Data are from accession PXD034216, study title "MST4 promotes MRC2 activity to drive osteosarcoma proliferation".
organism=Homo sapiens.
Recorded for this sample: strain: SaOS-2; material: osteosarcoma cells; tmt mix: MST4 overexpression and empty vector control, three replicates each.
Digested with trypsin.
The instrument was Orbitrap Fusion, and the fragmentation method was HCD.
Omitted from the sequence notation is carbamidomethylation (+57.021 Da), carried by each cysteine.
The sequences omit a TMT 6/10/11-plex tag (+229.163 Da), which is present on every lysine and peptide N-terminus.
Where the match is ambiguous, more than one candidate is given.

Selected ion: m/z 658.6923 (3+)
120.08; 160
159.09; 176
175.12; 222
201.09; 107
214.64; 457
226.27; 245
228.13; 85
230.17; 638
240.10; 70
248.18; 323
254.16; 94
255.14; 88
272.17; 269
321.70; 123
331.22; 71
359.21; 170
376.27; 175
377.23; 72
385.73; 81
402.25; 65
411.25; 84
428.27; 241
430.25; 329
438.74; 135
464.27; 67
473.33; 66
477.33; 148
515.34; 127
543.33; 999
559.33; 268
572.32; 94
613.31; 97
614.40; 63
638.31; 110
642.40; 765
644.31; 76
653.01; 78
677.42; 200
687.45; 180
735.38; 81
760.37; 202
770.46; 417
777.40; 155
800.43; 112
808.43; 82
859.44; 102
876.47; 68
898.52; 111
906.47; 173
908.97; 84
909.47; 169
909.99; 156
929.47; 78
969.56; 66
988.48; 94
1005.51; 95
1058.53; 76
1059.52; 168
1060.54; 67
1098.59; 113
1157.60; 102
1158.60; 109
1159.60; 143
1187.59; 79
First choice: EALVQQAEVFSDRPR [0.99]
Modified residues: only the fixed ones
Elemental formula: C83[13C]4H141N24[15N]O27
Error: +0.9 ppm
Explained intensity: 65%
Bonds covered: 12 of 14
Species: Homo sapiens
Fragment annotation: {"175.12": "y1", "272.17": "y2", "428.27": "y3", "214.64": "y3²⁺", "777.40": "y6", "876.47": "y7", "438.74": "y7²⁺", "1005.51": "y8", "808.43": "y14²⁺", "359.21": "b1", "430.25": "b2", "543.33": "b3", "642.40": "b4", "770.46": "b5", "898.52": "b6", "969.56": "b7", "1098.59": "b8", "254.16": "y2-H2O", "255.14": "y2-NH3", "411.25": "y3-NH3", "613.31": "y5-NH3", "760.37": "y6-NH3", "859.44": "y7-NH3", "988.48": "y8-NH3", "1058.53": "y9-H2O", "1059.52": "y9-NH3", "331.22": "a1", "402.25": "a2", "515.34": "a3", "614.40": "a4", "653.01": "prec-NH3³⁺", "201.09": "internal AE", "228.13": "internal VQ", "120.08": "imm F", "230.17": "intact tag"}